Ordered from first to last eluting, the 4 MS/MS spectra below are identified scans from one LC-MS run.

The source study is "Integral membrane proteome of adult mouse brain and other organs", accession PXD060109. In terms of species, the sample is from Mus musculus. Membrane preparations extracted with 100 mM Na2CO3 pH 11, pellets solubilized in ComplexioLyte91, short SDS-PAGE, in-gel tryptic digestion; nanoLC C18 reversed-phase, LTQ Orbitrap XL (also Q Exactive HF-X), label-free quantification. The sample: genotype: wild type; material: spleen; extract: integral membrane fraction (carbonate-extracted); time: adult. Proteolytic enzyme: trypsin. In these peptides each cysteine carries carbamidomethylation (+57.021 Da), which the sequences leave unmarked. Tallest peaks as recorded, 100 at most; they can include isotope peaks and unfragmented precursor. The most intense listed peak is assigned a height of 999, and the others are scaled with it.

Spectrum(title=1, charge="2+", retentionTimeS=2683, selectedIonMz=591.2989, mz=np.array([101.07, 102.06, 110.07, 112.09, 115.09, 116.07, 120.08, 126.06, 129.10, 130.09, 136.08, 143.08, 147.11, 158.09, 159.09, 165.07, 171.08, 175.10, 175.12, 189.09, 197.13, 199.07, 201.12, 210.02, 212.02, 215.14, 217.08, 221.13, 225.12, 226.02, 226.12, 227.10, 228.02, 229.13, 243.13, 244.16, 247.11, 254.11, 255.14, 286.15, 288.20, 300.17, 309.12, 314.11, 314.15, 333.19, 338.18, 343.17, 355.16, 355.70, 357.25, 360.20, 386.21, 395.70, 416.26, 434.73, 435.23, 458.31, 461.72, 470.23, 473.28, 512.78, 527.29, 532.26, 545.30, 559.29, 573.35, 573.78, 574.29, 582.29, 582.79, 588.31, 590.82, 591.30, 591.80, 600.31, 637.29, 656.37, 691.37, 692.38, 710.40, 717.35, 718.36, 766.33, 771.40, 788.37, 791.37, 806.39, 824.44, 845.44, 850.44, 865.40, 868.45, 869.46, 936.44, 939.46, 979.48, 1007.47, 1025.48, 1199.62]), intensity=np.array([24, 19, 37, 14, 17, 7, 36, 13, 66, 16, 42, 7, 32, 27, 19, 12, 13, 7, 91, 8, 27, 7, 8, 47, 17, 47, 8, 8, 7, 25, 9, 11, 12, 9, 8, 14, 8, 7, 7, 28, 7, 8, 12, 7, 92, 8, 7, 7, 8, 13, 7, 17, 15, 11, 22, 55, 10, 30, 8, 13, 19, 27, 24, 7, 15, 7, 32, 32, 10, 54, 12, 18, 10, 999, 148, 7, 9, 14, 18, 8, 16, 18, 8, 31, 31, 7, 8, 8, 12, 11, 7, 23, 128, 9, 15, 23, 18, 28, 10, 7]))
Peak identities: {"102.06": "a1+", "110.07": "imm(H)", "112.09": "imm(R-NH3)", "158.09": "y1-NH3+", "175.12": "y1+", "215.14": "a2+", "225.12": "b2-H2O+", "243.13": "b2+", "288.20": "y2+", "355.70": "y6++", "458.31": "y4+", "461.72": "y8-NH3++", "470.23": "y8++", "582.29": "prec-H2O++", "582.79": "prec-H2O++ isotope", "591.30": "prec++", "591.80": "prec++ isotope", "710.40": "y6+", "824.44": "y7+", "939.46": "y8+", "979.48": "a9+", "1007.47": "b9+"}
Top hit: EIDNHDAVLR (prob. 99%)

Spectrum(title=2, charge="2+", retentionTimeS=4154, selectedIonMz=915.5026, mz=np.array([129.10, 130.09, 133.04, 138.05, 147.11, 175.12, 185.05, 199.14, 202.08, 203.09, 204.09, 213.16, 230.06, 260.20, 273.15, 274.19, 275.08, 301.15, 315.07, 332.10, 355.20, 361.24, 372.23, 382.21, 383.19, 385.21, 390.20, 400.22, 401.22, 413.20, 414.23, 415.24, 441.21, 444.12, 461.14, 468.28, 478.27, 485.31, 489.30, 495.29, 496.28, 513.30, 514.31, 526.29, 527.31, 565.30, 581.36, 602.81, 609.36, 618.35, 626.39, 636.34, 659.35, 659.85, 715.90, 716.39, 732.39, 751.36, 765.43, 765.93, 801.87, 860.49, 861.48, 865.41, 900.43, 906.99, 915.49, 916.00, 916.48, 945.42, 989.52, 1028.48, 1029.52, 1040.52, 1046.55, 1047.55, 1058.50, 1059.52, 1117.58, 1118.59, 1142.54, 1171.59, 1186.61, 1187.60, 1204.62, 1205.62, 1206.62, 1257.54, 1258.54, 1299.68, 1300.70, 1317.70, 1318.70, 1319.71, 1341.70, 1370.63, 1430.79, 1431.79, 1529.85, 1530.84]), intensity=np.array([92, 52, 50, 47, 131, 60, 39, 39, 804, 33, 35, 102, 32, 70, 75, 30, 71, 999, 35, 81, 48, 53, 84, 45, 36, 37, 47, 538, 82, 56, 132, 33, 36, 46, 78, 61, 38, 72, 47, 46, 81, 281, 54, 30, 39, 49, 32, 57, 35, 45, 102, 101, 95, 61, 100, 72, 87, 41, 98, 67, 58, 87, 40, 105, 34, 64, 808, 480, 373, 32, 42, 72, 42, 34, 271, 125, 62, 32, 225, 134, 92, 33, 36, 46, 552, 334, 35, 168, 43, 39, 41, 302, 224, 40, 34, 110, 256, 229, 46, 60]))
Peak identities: {"129.10": "y1-H2O+", "130.09": "y1-NH3+", "147.11": "y1+", "185.05": "b2-NH3+", "199.14": "internal-VV", "202.08": "b2+", "203.09": "b2+ isotope", "213.16": "internal-VL", "260.20": "y2+", "273.15": "a3+", "301.15": "b3+", "361.24": "y3+", "372.23": "a4+", "382.21": "b4-H2O+", "383.19": "b4-NH3+", "400.22": "b4+", "401.22": "b4+ isotope", "485.31": "a5+", "489.30": "y4+", "495.29": "b5-H2O+", "496.28": "b5-NH3+", "513.30": "b5+", "514.31": "b5+ isotope", "602.81": "y11++", "609.36": "b6-NH3+", "618.35": "y5+", "626.39": "b6+", "659.35": "y12++", "659.85": "y12++ isotope", "715.90": "y13++", "716.39": "y13++ isotope", "732.39": "y6+", "765.43": "y14++", "765.93": "y14++ isotope", "906.99": "prec-NH3++", "989.52": "y8+", "1029.52": "y9-NH3+", "1046.55": "y9+", "1047.55": "y9+ isotope", "1117.58": "y10+", "1118.59": "y10+ isotope", "1186.61": "y11-H2O+", "1187.60": "y11-NH3+", "1204.62": "y11+", "1205.62": "y11+ isotope", "1206.62": "y11+ 2nd isotope", "1299.68": "y12-H2O+", "1300.70": "y12-H2O+ isotope", "1317.70": "y12+", "1318.70": "y12+ isotope", "1319.71": "y12+ 2nd isotope", "1341.70": "b13+", "1430.79": "y13+", "1431.79": "y13+ isotope", "1529.85": "y14+", "1530.84": "y14+ isotope"}
Top hit: SNVVLLSAGEKNEQTIK (prob. 99%)

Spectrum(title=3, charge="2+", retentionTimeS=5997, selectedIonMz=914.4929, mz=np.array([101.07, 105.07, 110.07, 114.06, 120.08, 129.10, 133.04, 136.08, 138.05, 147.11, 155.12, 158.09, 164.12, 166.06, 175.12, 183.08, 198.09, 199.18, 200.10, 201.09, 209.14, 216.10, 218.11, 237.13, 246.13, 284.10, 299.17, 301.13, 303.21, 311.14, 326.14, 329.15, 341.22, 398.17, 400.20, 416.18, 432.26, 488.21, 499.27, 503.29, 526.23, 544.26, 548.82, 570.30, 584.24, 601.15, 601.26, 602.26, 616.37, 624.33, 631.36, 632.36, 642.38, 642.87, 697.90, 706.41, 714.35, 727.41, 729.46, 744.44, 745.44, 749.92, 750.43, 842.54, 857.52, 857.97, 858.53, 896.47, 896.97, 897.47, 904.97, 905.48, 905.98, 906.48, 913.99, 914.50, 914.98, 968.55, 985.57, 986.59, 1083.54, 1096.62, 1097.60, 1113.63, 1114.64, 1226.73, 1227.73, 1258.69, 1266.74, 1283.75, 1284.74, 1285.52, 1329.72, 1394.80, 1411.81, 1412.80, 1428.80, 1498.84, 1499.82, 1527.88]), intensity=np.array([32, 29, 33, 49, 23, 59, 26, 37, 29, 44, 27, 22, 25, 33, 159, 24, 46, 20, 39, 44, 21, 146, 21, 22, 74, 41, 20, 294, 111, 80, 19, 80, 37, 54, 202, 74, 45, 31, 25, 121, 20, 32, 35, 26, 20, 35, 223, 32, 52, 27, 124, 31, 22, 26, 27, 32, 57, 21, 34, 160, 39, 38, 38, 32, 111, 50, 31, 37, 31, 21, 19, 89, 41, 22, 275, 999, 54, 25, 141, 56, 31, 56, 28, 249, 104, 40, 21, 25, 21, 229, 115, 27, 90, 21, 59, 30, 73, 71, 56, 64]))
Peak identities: {"101.07": "imm(Q)", "110.07": "imm(H)", "129.10": "y1-H2O+", "133.04": "imm(C(cam))", "136.08": "imm(Y)", "147.11": "y1+", "301.13": "b2+", "400.20": "b3+", "499.27": "b4+", "503.29": "y4+", "570.30": "b5+", "616.37": "y5+", "729.46": "y6+", "842.54": "y7+", "905.48": "prec-H2O++", "905.98": "prec-H2O++ isotope", "906.48": "prec-H2O++ 2nd isotope", "914.50": "prec++", "1258.69": "y10+", "1329.72": "y11+", "1428.80": "y12+", "1527.88": "y13+"}
Top hit: YHVVACQQLLLENLK (prob. 99%)

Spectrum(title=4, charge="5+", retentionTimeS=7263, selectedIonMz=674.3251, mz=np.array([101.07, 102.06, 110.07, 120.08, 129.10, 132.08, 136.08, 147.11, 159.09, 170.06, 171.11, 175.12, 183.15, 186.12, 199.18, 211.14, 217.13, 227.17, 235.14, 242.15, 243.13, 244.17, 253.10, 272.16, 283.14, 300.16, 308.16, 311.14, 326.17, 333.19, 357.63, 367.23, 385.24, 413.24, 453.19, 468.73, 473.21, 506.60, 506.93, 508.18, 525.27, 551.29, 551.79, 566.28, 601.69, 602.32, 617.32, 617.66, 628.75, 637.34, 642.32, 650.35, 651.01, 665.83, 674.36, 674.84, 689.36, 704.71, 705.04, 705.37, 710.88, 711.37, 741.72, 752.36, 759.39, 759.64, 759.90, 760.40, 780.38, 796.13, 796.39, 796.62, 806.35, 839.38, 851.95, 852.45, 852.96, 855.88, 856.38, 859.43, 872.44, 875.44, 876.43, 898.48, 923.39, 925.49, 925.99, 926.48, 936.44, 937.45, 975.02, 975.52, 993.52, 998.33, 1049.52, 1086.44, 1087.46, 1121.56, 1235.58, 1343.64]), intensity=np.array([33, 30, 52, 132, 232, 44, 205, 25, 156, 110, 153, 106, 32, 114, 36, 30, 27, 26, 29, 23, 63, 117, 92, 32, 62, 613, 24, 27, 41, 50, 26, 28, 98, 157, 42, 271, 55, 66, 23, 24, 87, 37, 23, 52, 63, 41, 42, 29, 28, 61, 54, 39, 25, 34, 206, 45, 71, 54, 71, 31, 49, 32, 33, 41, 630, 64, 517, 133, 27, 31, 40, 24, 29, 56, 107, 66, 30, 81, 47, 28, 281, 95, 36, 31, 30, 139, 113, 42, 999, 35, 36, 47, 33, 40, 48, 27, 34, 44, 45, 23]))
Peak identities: {"101.07": "imm(Q)", "110.07": "imm(H)", "120.08": "imm(F)", "136.08": "imm(Y)", "159.09": "imm(W)", "175.12": "y1+", "333.19": "internal-FGK", "357.63": "b6++", "506.60": "y13+++", "506.93": "y13+++ isotope", "508.18": "b9++", "551.29": "y9++", "551.79": "y9++ isotope", "617.32": "y16+++", "617.66": "y16+++ isotope", "628.75": "b11++", "637.34": "y11++", "650.35": "y17+++", "704.71": "y18+++", "705.04": "y18+++ isotope", "705.37": "y18+++ 2nd isotope", "710.88": "y12++", "759.39": "y13++", "759.90": "y13++ isotope", "760.40": "y13++ 2nd isotope", "851.95": "y15++", "852.45": "y15++ isotope", "852.96": "y15++ 2nd isotope", "925.49": "y16++", "925.99": "y16++ isotope", "926.48": "y16++ 2nd isotope", "975.02": "y17++", "975.52": "y17++ isotope"}
Top hit: WM[+15.9949]GADHADDLQYVFGKPFATPLGYRPQDR (prob. 99%)
Further peaks fit a co-eluting peptide: LGELPSWIMM[+15.9949]R, charge 2, m/z 674.84; its peaks: b2+ 171.11, b3+ 300.16, b4+ 413.24, y3+ 453.19, y4+ 566.28, y5+ 752.36, y6+ 839.38, y7+ 936.44, y8+ 1049.52, y10+ 1235.58